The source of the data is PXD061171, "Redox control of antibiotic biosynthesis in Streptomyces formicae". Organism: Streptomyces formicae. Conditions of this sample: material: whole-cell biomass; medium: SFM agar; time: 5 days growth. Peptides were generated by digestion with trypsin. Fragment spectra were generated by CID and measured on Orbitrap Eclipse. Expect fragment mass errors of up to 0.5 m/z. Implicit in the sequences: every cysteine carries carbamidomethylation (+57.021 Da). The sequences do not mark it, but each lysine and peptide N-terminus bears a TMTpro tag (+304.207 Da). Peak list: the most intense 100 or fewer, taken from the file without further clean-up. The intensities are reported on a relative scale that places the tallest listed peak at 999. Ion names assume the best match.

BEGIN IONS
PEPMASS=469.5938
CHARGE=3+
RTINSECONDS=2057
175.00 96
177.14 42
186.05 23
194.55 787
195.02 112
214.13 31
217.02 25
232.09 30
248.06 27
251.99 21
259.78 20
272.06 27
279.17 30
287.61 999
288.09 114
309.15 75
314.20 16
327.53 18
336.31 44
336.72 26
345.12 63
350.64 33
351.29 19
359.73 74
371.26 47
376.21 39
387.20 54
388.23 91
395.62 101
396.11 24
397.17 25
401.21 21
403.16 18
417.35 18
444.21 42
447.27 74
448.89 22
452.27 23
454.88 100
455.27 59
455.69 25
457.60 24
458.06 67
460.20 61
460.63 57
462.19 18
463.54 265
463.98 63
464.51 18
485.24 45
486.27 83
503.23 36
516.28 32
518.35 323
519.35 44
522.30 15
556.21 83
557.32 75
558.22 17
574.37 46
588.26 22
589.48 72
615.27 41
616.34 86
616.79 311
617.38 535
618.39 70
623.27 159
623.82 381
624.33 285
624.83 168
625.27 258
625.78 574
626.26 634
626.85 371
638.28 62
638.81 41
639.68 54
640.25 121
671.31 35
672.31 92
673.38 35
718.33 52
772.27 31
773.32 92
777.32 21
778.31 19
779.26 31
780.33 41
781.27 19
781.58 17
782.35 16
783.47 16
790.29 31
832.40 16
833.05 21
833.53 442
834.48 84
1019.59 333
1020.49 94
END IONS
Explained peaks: 175.00 = y1, 388.23 = y3, 194.55 = y3²⁺, 503.23 = y4, 574.37 = y5, 287.61 = y5²⁺, 395.62 = y7²⁺, 516.28 = y10²⁺, 376.21 = b1, 447.27 = b2, 518.35 = b3, 617.38 = b4, 359.73 = b5²⁺, 833.53 = b6, 1019.59 = b8, 616.79 = b10²⁺, 371.26 = y3-NH3, 485.24 = y4-H2O, 486.27 = y4-NH3, 672.31 = y6-NH3, 773.32 = y7-NH3, 463.54 = precursor-H2O³⁺, 519.35 = b3 13C, 618.39 = b4 13C, 673.38 = y6-NH3 13C, 834.48 = b6 13C, 1020.49 = b8 13C
Candidates:
1) AAAVTDADGRR (confidence 0.99)
PTMs: only the fixed ones; Elemental formula: C51[13C]7H100N18[15N]2O20; Mass error: -0.2 ppm; Bond coverage: 9 of 10; From protein: 5-methyltetrahydropteroyltriglutamate--homocysteine methyltransferase (metE, A0A291QLD3); Taxon: Streptomyces formicae